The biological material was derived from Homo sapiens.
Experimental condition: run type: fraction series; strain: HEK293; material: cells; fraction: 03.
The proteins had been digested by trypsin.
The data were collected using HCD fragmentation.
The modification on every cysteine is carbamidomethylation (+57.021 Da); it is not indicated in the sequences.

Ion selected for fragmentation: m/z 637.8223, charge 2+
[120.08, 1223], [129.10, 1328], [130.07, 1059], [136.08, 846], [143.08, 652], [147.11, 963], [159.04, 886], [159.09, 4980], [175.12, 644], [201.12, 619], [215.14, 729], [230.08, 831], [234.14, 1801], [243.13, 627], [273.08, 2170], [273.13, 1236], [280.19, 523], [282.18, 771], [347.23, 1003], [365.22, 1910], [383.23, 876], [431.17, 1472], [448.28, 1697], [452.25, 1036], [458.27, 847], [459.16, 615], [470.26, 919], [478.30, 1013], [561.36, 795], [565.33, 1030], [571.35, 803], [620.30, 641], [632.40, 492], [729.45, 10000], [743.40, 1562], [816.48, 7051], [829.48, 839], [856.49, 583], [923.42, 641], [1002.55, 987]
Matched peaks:
| m/z | ion |
|---|---|
| 147.11 | y1+ +K |
| 234.14 | y2+ +S |
| 347.23 | y3+ +I |
| 448.28 | y4+ +T |
| 561.36 | y5+ +L |
| 729.45 | y7+ +PA |
| 816.48 | y8+ +S |
| 159.04 | b1+ +(+43.01)-D |
| 273.08 | b2+ +N |
| 459.16 | b3+ +W |
| 129.10 | y1-H2O+ |
| 431.17 | a3+ |
| 201.12 | internal IS |
| 215.14 | internal LT |
| 282.18 | internal PAL |
| 383.23 | internal PALT |
| 159.09 | Imm-W |
Suggested sequence: (+43.01)-DNWSPALTISK
Estimated confidence: 0.99
Lower-ranked matches: nothing close
Modified residues: carbamylation on the N-terminus; Chemical formula: C56H87N15O19; Theoretical neutral mass: 1273.6303 Da; Matched intensity: 64%; Measured neutral mass: 1273.630 Da; Order taken from the database: P5-A6